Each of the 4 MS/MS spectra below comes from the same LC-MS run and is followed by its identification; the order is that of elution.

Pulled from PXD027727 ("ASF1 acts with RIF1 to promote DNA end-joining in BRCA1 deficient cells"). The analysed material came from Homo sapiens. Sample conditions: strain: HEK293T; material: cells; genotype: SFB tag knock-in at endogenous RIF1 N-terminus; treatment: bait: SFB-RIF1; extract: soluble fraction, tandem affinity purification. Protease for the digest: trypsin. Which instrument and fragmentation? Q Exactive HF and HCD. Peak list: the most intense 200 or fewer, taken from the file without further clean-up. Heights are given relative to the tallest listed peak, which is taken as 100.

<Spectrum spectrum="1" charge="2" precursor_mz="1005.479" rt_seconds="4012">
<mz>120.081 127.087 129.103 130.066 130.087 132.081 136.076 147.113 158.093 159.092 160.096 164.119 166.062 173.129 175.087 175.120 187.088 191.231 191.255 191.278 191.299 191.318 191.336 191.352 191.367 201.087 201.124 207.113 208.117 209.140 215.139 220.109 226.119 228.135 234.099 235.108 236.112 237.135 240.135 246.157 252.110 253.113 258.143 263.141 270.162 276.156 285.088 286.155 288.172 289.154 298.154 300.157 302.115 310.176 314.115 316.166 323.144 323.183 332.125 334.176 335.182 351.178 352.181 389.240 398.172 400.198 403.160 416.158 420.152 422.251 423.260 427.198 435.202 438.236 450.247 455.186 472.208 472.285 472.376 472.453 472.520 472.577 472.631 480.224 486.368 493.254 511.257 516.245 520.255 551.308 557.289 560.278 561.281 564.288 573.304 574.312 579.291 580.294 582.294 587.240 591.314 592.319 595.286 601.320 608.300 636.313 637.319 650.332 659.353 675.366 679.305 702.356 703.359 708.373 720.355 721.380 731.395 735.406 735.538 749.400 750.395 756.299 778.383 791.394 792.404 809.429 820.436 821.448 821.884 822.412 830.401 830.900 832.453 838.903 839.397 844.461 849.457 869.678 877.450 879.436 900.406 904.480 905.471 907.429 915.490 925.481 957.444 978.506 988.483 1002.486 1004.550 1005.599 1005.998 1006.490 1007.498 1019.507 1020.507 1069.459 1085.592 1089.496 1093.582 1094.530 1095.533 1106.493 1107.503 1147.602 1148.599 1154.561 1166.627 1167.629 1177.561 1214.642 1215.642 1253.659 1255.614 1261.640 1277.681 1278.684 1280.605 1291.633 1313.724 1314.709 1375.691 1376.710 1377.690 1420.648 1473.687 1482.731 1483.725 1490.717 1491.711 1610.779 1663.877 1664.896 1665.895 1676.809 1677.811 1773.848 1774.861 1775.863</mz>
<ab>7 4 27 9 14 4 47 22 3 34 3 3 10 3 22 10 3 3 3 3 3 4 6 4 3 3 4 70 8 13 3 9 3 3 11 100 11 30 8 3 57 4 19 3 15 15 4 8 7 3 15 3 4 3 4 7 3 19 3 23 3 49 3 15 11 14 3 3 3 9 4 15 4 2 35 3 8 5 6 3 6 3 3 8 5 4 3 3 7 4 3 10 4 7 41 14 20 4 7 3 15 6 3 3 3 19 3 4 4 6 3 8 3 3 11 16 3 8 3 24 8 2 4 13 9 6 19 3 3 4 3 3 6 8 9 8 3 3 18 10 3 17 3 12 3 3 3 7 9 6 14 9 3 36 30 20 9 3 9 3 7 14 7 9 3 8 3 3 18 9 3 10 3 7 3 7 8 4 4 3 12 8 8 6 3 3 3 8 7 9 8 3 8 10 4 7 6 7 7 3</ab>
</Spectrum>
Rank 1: AYVWDNNKDLAEW[Oxidation]LEK (prob. 90%)
Order not fixed by the main ion series: A1-Y2
What each peak is: b2 (235.11) | a2 (207.11) | imm(Y) (136.08) | y4-H2O (573.30) | imm(W) (159.09) | y1-H2O (129.10) | b3 (334.18) | y1 (147.11) | y8 (1019.51) | y2-H2O (258.14) | y7 (904.48) | y4 (591.31) | y2 (276.16) | y3 (389.24) | y1-NH3 (130.09) | y4-H2O M+1 (574.31) | y6 (791.39) | y5 (720.36) | b2 M+1 (236.11) | y14-H2O++ (879.44) | y6 M+1 (792.40) | y12 (1490.72) | y8 M+1 (1020.51) | b9 (1106.49) | y13++ M+1 (839.40) | a2 M+1 (208.12) | y13++ (838.90) | y11 (1375.69) | y9 (1147.60) | internal-VW (286.16) | y12 M+1 (1491.71) | y10 (1261.64) | y13 (1676.81) | b3-H2O (316.17) | b4 (520.26) | y4 M+1 (592.32) | y13 M+1 (1677.81) | y8-NH3 (1002.49) | internal-WD (302.12) | internal-EW[Oxidation]-H2O (314.12) | b9 M+1 (1107.50) | internal-EW[Oxidation] (332.13) | internal-DLA (300.16) | y12-NH3 (1473.69) | internal-YV (263.14) | internal-LAEW[Oxidation] (516.25) | y9 M+1 (1148.60) | internal-AE (201.09) | b3 M+1 (335.18) | internal-AEW[Oxidation] (403.16) | internal-WDN (416.16) | imm(W) M+1 (160.10)

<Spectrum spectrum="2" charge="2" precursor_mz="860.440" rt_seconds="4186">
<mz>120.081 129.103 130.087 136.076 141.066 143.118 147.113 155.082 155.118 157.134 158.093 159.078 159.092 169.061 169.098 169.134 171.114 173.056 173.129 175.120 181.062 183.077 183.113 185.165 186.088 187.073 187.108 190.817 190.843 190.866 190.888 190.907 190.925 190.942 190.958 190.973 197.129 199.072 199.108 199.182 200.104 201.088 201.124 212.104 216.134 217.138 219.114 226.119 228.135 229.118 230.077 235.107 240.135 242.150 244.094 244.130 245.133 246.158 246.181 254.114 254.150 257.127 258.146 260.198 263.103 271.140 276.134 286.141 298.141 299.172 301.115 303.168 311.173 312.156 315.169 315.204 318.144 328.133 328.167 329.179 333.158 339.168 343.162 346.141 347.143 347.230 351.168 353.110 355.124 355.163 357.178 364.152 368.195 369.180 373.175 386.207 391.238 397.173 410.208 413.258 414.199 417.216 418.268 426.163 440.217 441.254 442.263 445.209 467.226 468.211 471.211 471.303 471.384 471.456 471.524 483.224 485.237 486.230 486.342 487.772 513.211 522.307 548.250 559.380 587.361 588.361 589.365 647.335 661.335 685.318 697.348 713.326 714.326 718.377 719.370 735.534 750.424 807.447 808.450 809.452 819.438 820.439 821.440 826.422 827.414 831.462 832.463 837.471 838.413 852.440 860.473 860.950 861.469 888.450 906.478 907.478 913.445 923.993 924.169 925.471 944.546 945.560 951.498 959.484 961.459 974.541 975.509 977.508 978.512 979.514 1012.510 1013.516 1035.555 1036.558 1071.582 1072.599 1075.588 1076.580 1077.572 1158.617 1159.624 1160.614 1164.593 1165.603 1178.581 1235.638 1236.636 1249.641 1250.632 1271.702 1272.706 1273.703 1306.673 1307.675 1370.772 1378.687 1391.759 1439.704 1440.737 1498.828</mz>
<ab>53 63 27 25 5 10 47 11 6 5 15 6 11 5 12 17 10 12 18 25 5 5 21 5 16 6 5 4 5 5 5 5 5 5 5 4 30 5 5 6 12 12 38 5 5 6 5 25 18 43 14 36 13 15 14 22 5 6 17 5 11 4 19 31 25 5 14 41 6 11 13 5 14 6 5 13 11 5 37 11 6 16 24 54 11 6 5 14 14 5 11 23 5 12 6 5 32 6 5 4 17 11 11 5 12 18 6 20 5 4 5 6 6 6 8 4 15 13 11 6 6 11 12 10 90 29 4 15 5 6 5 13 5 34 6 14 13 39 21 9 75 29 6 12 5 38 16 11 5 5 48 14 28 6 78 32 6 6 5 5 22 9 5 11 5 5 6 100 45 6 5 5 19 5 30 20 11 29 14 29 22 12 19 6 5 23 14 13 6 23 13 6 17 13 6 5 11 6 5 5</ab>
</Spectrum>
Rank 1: DGLQAAEEVGYPVMIK (prob. 99%)
Order not fixed by the main ion series: D1-G2, E8-V9, P12-V13
What each peak is: y5 (587.36) | y1-H2O (129.10) | y1 (147.11) | b3 (286.14) | y7 (807.45) | internal-PVM (328.17) | y3 (391.24) | y2 (260.20) | y5 M+1 (588.36) | y1-NH3 (130.09) | imm(Y) (136.08) | y11 (1235.64) | y7 M+1 (808.45) | a3 (258.15) | y10 (1164.59) | y9 (1035.56) | internal-PVMI (441.25) | y12 (1306.67) | b4 (414.20) | b5 (485.24) | y11 M+1 (1236.64) | y6 (750.42) | y12 M+1 (1307.68) | b2 (173.06) | internal-VGYP (417.22) | internal-GYP (318.14) | internal-GLQ (299.17) | y7 M+2 (809.45) | y10 M+1 (1165.60) | b7 (685.32) | b4-NH3 (397.17) | y9 M+1 (1036.56) | a4 (386.21) | b5-H2O (467.23) | internal-QAA (271.14) | b5-NH3 (468.21) | y5 M+2 (589.37)

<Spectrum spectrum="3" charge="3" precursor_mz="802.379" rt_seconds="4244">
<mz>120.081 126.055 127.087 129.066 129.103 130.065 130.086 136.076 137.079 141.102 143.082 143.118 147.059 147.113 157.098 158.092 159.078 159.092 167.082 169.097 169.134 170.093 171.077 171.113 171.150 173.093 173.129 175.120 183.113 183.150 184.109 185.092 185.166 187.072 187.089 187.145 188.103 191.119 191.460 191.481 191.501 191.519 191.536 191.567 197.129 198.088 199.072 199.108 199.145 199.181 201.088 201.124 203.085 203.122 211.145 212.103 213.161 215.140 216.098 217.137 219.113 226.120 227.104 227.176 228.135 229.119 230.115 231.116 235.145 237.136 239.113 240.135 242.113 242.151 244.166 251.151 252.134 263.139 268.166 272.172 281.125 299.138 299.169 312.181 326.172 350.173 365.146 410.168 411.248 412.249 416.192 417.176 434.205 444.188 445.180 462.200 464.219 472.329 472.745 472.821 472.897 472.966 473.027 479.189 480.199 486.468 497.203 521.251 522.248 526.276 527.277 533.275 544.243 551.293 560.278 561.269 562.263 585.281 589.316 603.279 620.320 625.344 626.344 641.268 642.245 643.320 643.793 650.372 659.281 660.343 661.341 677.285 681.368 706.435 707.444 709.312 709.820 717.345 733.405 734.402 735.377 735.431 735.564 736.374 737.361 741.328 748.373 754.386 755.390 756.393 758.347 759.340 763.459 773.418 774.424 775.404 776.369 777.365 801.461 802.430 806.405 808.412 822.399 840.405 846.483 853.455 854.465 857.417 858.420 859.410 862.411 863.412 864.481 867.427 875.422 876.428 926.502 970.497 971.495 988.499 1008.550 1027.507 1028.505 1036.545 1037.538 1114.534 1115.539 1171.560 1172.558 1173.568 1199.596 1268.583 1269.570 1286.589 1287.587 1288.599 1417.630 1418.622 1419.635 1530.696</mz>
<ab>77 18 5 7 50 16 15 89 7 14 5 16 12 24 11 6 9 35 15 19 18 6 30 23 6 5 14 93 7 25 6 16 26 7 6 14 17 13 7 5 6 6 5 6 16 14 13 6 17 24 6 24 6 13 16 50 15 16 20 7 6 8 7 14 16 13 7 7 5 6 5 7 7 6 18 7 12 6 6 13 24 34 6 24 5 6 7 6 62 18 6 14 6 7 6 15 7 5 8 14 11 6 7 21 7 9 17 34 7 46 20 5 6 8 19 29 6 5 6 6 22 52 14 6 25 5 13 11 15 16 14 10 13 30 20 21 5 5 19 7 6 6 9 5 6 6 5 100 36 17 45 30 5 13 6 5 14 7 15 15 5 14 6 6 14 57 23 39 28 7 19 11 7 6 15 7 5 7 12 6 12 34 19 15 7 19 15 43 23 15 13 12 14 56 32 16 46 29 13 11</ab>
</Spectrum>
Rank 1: QSPNSYVVIMN[+0.9840]GSC[+71.0371]VEVDVHR (prob. 90%)
What each peak is: y6 (754.39) | y1 (175.12) | imm(Y) (136.08) | y3 (411.25) | y7 (853.46) | y11 (1286.59) | y5 (625.34) | internal-PN (212.10) | y4 (526.28) | y12 (1417.63) | b7-H2O (758.35) | y10 (1171.56) | b8-H2O (857.42) | y6 M+1 (755.39) | y8 (1027.51) | internal-SPN (299.14) | y11 M+1 (1287.59) | b7-NH3 (759.34) | y12 M+1 (1418.62) | internal-PNSYV (561.27) | b8-H2O M+1 (858.42) | internal-VI-CO (185.17) | internal-VE-CO (201.12) | y2 (312.18) | internal-SPN-H2O (281.13) | y7 M+1 (854.47) | y10 M+1 (1172.56) | y12++ (709.31) | b2 (216.10) | y4 M+1 (527.28) | y8 M+1 (1028.51) | y9 (1114.53) | y3 M+1 (412.25) | b5-NH3 (497.20) | internal-VV (199.15) | a2 (188.10) | y6 M+2 (756.39) | y11 M+2 (1288.60) | internal-SP (185.09) | internal-SP-H2O (167.08) | b8 (875.42) | internal-PNSY (462.20) | y10 M+2 (1173.57) | internal-VI (213.16) | y9 M+1 (1115.54) | b6-H2O (659.28) | y5 M+1 (626.34) | b7 (776.37) | y11-NH3 (1269.57) | b2-H2O (198.09) | y12 M+2 (1419.64) | y11++ (643.79) | internal-VE (229.12) | b2-NH3 (199.07) | b9-NH3 (971.50) | y11-H2O (1268.58) | internal-SP-CO (157.10) | y13 (1530.70) | b6 (677.29) | internal-NSYV (464.22) | b8 M+1 (876.43) | internal-NSY (365.15) | imm(Y) M+1 (137.08) | b9-H2O (970.50) | y1-NH3 (158.09) | y6-NH3 (737.36) | b4-NH3 (410.17) | internal-VH (237.14) | internal-SYV (350.17) | internal-YV (263.14) | internal-VV-CO (171.15) | b9 (988.50) | internal-PN-CO (184.11) | internal-YV-CO (235.15) | y12++ M+1 (709.82)

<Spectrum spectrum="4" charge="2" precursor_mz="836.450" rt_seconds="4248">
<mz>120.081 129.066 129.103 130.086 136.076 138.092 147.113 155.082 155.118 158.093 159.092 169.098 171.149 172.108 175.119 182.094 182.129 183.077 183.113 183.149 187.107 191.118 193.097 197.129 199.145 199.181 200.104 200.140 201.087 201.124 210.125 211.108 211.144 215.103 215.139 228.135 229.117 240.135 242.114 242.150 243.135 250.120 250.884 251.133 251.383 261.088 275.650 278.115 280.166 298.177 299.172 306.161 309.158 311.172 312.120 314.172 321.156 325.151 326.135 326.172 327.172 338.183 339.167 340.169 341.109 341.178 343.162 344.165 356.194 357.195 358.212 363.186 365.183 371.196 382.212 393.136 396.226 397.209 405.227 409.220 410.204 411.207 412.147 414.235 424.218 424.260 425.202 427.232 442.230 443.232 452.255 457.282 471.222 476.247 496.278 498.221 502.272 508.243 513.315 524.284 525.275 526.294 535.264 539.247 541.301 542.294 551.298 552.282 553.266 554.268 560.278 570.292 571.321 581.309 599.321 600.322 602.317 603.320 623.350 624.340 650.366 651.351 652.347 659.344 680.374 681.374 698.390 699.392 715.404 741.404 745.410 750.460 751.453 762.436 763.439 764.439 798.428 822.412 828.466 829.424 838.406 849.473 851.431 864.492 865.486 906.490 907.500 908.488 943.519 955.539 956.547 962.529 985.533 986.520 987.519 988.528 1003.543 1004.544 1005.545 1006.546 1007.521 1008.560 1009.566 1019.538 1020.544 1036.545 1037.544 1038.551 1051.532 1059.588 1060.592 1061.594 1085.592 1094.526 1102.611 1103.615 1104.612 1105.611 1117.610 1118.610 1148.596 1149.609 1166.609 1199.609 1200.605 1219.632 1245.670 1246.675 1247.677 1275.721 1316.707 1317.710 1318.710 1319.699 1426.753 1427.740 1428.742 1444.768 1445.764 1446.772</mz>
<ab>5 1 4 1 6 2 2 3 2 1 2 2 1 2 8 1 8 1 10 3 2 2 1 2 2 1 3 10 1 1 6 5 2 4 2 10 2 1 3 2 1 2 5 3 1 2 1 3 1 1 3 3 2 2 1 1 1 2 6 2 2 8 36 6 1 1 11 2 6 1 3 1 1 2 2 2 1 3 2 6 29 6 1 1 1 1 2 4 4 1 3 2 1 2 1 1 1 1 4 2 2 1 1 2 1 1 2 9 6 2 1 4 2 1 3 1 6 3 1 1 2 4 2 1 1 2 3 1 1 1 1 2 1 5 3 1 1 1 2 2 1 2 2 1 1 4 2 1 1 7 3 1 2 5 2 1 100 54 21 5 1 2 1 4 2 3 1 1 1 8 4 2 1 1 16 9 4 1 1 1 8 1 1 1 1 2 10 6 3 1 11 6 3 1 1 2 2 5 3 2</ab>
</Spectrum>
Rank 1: QVQAE[Methyl]VPGSPIFVMR (prob. 90%)
Order not fixed by the main ion series: Q1-V2, I11-F12
What each peak is: y9 (1003.54) | y9 M+1 (1004.54) | b3-NH3 (339.17) | b4-NH3 (410.20) | y9 M+2 (1005.55) | y10 (1102.61) | internal-QAE[Methyl] (343.16) | y12 (1316.71) | b2 (228.14) | a2 (200.14) | y11 (1245.67) | y10 M+1 (1103.62) | b5-H2O (552.28) | b3-H2O (338.18) | y1 (175.12) | y11 M+1 (1246.68) | y12 M+1 (1317.71) | b3 (356.19) | b2-H2O (210.13) | b4-H2O (409.22) | b3-NH3 M+1 (340.17) | b5-NH3 (553.27) | b4-NH3 M+1 (411.21) | y6 (762.44) | b2-NH3 (211.11) | y9 M+3 (1006.55) | y9-NH3 (986.52) | imm(F) (120.08) | y13 (1444.77) | y8 (906.49) | b4 (427.23) | y10 M+2 (1104.61) | internal-VQAE[Methyl] (442.23) | b5 (570.29) | b6-H2O (651.35) | internal-AE[Methyl] (215.10) | internal-E[Methyl]VPG (397.21) | internal-QA (200.10) | y6 M+1 (763.44) | y12 M+2 (1318.71) | internal-PI-CO (183.15) | internal-PGSPI (452.26) | y13 M+1 (1445.76) | internal-PGSPIF (599.32) | internal-VQA (299.17) | y11 M+2 (1247.68) | internal-PGS (242.11) | internal-PIF (358.21) | internal-PG (155.08) | y2 (306.16) | internal-PIFV (457.28) | internal-QAE[Methyl]-H2O (325.15) | internal-PI (211.14) | y9-NH3 M+1 (987.52) | y13-NH3 (1427.74) | y13-NH3 M+1 (1428.74) | internal-VP (197.13) | y7 (849.47) | internal-QAE[Methyl] M+1 (344.17) | y8 M+1 (907.50) | y3 (405.23) | b5-NH3 M+1 (554.27) | y13 M+2 (1446.77) | internal-AE[Methyl]-CO (187.11) | internal-E[Methyl]V-CO (215.14) | internal-QA-CO (172.11) | y9-H2O (985.53) | internal-PGSPIF M+1 (600.32) | y9++ (502.27) | internal-SPI-H2O (280.17) | a5 (542.29) | y10 M+3 (1105.61) | y6 M+2 (764.44) | internal-AE[Methyl]V (314.17) | b10 (1007.52) | y10-NH3 (1085.59) | internal-VQAE[Methyl] M+1 (443.23) | internal-SPI (298.18) | y1-NH3 (158.09) | b3 M+1 (357.20) | y9-NH3 M+2 (988.53) | y13-H2O (1426.75) | internal-E[Methyl]V (243.14) | y6-NH3 (745.41)